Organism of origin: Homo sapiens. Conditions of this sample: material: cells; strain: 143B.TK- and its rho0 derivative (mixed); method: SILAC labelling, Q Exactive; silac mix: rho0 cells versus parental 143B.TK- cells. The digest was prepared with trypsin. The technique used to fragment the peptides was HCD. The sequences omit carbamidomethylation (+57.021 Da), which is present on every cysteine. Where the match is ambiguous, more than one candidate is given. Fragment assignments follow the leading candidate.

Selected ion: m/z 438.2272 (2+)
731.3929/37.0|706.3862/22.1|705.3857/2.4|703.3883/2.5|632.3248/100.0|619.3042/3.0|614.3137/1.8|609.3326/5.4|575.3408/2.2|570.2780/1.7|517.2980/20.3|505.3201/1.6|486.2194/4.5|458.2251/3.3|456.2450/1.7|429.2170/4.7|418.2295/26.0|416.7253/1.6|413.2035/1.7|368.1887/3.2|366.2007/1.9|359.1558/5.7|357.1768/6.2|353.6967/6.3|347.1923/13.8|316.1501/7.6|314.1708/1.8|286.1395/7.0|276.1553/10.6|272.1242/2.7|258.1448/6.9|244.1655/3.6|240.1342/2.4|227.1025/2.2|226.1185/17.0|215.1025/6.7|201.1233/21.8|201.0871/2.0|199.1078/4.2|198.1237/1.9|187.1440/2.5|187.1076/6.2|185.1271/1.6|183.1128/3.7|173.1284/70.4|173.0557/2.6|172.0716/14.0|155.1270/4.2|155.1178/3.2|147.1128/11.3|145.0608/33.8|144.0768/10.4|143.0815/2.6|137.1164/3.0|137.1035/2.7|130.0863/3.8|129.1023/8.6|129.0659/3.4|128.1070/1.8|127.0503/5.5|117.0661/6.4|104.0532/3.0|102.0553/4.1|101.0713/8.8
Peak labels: 147.1128 (y1+ +K), 276.1553 (y2+ +E), 347.1923 (y3+ +A), 418.2295 (y4+ +A), 517.2980 (y5+ +V), 632.3248 (y6+ +D), 731.3929 (y7+ +V), 366.2007 (y7++), 145.0608 (b1+ +[Carbamyl]-T), 359.1558 (b3+ +VD), 458.2251 (b4+ +V), 129.1023 (y1-H2O+), 130.0863 (y1-NH3+), 258.1448 (y2-H2O+), 614.3137 (y6-H2O+), 226.1185 (b2-H2O+), 117.0661 (a1+), 429.2170 (parent-H2O++), 143.0815 (int. AA), 187.1076 (int. VD-CO), 201.0871 (int. AE), 215.1025 (int. VD), 272.1242 (int. AAE), 286.1395 (int. DVA), 314.1708 (int. VDV), 357.1768 (int. DVAA), 102.0553 (imm E)
Peptide matches:
- [Carbamyl]-TVDVAAEK, 99%
Modified residues: carbamylation on the N-terminus | Share of listed intensity explained: 59% | Bonds covered: 7 of 7 | From protein: SAP domain-containing ribonucleoprotein (SARNP, P82979) | Observed mass: 874.440 Da